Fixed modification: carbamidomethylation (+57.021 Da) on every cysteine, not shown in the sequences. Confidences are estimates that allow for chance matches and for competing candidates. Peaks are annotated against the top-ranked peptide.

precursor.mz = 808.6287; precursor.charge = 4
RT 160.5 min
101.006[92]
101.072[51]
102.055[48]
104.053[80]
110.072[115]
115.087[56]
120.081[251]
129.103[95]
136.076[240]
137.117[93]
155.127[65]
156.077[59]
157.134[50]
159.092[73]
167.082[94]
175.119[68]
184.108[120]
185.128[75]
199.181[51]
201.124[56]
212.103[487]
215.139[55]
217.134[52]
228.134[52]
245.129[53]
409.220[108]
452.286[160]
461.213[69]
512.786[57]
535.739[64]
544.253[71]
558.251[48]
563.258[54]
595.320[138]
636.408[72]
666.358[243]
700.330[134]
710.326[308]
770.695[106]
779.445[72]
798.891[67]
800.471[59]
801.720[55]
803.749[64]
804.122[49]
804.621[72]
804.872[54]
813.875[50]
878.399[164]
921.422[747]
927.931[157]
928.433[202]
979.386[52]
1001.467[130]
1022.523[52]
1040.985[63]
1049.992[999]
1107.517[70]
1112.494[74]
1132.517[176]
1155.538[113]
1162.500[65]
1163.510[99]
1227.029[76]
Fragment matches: 175.12 = y1, 409.22 = y3, 595.32 = y5, 666.36 = y6, 779.45 = y7, 1022.52 = y9, 813.88 = y14++, 878.40 = y15++, 927.93 = y16++, 1001.47 = y17++, 1049.99 = y18++, 700.33 = y18+++, 1155.54 = y20++, 770.70 = y20+++, 563.26 = b4, 710.33 = b5, 921.42 = b7, 461.21 = b7++, 1132.52 = b9, 804.87 = y14-H2O++, 1040.99 = y18-H2O++, 558.25 = b9-NH3++, 102.06 = a1, 804.12 = parent-NH3++++, 157.13 = int(IA-CO), 184.11 = int(PN-CO), 185.13 = int(IA), 212.10 = int(PN), 217.13 = int(FP-CO), 245.13 = int(FP), 104.05 = immonium M, 120.08 = immonium F, 136.08 = immonium Y, 928.43 = y16++ iso1
Assignment: ERYNFPNPNPFVEDDMDKNEIASVAYR as its M+1 isotope (0.90)
Chemical formula: C142H208N38O47S
Intensity explained: 73%
Bond coverage: 14 of 26
Protein match: Eukaryotic translation initiation factor 3 subunit D (EIF3D, O15371)
Observed mass: 3230.486 Da (M+1 peak)

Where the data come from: Origin (species): Homo sapiens. Experimental condition: material: cells; strain: 143B.TK- and its rho0 derivative (mixed); method: SILAC labelling, Q Exactive; silac mix: rho0 cells versus parental 143B.TK- cells. The sample was digested using trypsin. The fragmentation method was HCD.